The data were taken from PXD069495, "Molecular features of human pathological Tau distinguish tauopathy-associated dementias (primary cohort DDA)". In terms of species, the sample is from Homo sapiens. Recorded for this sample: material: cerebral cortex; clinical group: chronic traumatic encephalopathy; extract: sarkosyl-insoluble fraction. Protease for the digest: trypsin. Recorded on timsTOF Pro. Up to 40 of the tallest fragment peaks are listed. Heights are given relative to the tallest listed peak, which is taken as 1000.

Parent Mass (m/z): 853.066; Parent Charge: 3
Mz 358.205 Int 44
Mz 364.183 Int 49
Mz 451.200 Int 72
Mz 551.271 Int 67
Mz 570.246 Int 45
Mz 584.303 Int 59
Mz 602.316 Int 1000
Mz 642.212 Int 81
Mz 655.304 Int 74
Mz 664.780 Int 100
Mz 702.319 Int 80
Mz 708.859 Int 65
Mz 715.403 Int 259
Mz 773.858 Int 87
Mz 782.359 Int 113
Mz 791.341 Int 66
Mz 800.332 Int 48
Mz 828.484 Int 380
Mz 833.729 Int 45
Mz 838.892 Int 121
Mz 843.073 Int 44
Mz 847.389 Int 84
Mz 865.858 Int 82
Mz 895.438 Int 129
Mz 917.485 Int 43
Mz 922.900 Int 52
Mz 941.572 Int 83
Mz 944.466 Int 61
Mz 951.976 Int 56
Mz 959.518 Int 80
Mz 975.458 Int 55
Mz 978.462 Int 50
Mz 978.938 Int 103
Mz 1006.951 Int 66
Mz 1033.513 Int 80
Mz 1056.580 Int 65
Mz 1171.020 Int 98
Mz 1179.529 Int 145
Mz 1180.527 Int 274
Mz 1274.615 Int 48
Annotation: y7++ at 358.205, y6-H2O at 584.303, y6 at 602.316, b5 at 642.212, y13++ at 708.859, y7 at 715.403, y8 at 828.484, prec-NH3+++ at 847.389, y9 at 941.572, y21-NH3++ at 1171.020, y21++ at 1179.529
Likeliest peptide: AKPYEGSILEADC(+71.04)DILIPAASEK and an iron(III) ion in place of three protons (+52.911 Da), position not fixed by the fragments
Chance of being right: 40%
Lower-ranked matches: other (confidence 60%)